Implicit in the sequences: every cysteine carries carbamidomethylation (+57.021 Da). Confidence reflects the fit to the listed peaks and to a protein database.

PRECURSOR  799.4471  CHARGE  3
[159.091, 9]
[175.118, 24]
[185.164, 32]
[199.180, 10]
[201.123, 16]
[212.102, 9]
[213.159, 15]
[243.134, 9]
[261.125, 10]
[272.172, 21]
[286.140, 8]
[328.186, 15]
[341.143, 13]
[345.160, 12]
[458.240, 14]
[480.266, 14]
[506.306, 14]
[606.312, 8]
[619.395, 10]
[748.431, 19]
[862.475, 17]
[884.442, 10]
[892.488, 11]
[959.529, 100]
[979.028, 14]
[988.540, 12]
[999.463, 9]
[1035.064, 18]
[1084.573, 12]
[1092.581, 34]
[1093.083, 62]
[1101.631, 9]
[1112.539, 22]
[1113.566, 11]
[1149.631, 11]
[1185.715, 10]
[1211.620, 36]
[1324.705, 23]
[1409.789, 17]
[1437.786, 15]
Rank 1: VLDLEENRLELLPNEIAFLR (0.99)
Theoretical neutral mass: 2395.3111 Da | Precursor mass error: +3.5 ppm | Intensity explained: 69% | Bonds covered: 10 of 19 | Precursor neutral mass: 2395.319 Da
Peak labels: y1 175.118; a2 185.164; internal PN 212.102; b2 213.159; internal LE 243.134; b3 328.186; internal PNE 341.143; y8^2+ 480.266; y4 506.306; b10^2+ 606.312; y5 619.395; y6 748.431; y7 862.475; y8 959.529; y17^2+ 1035.064; y18^2+ 1092.581; y18^2+ isotope 1093.083; b10 1211.620; b11 1324.705; a12 1409.789; b12 1437.786

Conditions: Experimental condition: organism: Dichocoenia stokesii; material: coral nubbin (tissue with skeleton). Proteolysis was carried out with trypsin. Data acquired on Orbitrap Fusion Lumos.